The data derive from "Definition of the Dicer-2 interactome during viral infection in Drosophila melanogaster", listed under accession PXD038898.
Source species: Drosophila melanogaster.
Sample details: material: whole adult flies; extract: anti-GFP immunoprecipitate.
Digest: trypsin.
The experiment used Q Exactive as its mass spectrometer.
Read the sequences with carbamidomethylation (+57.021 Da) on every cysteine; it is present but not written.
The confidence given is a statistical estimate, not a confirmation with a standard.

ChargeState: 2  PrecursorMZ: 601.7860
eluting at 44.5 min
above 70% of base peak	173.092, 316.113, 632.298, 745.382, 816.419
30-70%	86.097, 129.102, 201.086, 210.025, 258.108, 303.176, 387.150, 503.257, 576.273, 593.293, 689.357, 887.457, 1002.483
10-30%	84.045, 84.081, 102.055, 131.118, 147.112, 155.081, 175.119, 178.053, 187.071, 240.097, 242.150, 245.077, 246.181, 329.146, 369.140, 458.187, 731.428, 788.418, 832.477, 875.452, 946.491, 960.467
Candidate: AEDAALEAEQR
Assignment confidence: 99%
Modified residues: none; Chemical formula: C48H79N15O21; Calculated monoisotopic mass: 1201.5575 Da; Intensity explained: 60%; Measured neutral mass: 1201.557 Da; Order taken from the database: A1-E2, A8-E9
Matched peaks:
mz,ion
84.05,immonium E-H2O
86.10,immonium L/I
102.06,immonium E
173.09,a2
175.12,y1
187.07,int(DA)
201.09,b2
245.08,int(ED)
303.18,y2
316.11,b3
369.14,b4-H2O
387.15,b4
458.19,b5
503.26,y4
632.30,y5
745.38,y6
816.42,y7
887.46,y8
1002.48,y9
Further peaks fit a co-eluting peptide: QEASVIGESGAR (2+, m/z 602.30): b2 258.11, b3 329.15, y6 576.27, y7 689.36, y9 875.45, y10 946.49